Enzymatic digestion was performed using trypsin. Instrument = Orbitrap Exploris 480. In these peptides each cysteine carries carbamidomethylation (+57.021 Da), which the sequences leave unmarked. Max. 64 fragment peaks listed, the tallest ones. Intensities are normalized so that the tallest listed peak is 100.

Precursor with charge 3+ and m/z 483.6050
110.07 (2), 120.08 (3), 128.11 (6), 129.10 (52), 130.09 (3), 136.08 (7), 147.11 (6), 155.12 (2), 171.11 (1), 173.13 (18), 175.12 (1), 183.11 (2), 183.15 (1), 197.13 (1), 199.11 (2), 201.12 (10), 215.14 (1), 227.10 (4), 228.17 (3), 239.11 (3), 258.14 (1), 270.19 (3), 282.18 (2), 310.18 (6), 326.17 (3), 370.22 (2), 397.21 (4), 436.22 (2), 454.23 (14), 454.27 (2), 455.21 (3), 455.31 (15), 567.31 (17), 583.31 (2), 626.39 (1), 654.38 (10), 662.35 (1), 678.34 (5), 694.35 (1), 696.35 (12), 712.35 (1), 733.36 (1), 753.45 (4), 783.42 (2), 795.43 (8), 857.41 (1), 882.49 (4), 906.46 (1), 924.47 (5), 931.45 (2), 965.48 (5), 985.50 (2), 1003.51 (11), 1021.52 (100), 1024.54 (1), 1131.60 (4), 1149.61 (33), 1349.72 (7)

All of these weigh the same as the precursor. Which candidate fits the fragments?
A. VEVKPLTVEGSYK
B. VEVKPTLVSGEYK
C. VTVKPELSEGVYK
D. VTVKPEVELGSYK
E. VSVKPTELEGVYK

Answer D: VTVKPEVELGSYK.

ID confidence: near certain
Ion assignments: y9 1021.52, y1-H2O 129.10, y10 1149.61, a2 173.13, y5 567.31, y4 454.23, y6 696.35, y9-H2O 1003.51, b2 201.12, b6 654.38, y7 795.43, y12 1349.72, imm Y 136.08, y1 147.11, y2 310.18, y8 924.47, y6-H2O 678.34, y10-H2O 1131.60, internal-PE 227.10, y3 397.21, b8 882.49, b7 753.45, internal-VK 228.17, internal-PEVE 455.21, internal-PEV 326.17, y1-NH3 130.09, y3^2 199.11, y4-H2O 436.22, b2-H2O 183.11, b3-H2O 282.18, internal-VKPE 454.27, a6 626.39, internal-LG 171.11, y8-H2O 906.46, internal-LGS 258.14